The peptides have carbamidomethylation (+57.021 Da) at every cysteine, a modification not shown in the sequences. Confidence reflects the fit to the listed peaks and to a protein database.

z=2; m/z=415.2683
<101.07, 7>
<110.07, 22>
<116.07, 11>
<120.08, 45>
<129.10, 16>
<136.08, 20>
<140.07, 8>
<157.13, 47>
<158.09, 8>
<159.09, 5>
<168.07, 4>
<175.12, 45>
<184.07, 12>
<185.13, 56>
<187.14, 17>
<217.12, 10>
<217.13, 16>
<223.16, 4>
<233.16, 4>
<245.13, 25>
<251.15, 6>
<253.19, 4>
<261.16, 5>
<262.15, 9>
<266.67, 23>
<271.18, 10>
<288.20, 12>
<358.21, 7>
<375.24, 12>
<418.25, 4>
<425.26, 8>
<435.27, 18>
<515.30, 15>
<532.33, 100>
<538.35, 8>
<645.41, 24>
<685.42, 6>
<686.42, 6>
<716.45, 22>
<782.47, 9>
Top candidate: LALPFIR
Est. probability: 99%
PTMs: none
Chemical formula: C41H68N10O8
Bonds covered: 6 of 6
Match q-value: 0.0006
Source protein: cysteine--tRNA ligase (NCU05642, Q7S618)
Residues: 686-692
Protein's organism: Neurospora crassa
Observed mass: 828.522 Da
Residues whose order the peaks leave open: none
Ions assigned: 120.08 -> immonium F, 157.13 -> a2, 158.09 -> y1-NH3, 175.12 -> y1, 185.13 -> b2, 217.13 -> internal PF-CO, 233.16 -> internal FI-CO, 245.13 -> internal PF, 261.16 -> internal FI, 266.67 -> y4++, 271.18 -> y2-NH3, 288.20 -> y2, 358.21 -> internal LPF, 418.25 -> y3-NH3, 435.27 -> y3, 515.30 -> y4-NH3, 532.33 -> y4, 645.41 -> y5, 716.45 -> y6

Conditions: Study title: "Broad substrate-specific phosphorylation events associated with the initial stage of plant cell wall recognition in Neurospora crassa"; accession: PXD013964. The sample derives from Neurospora crassa. Sample details: strain: FGSC 2489; genotype: wild type; medium: Vogel's salts, pre-grown on 2% sucrose; treatment: D-galacturonic acid + L-rhamnose; dose: 1 mM each; time: 2 minute. Proteolytic enzyme: trypsin. The data come from Q Exactive.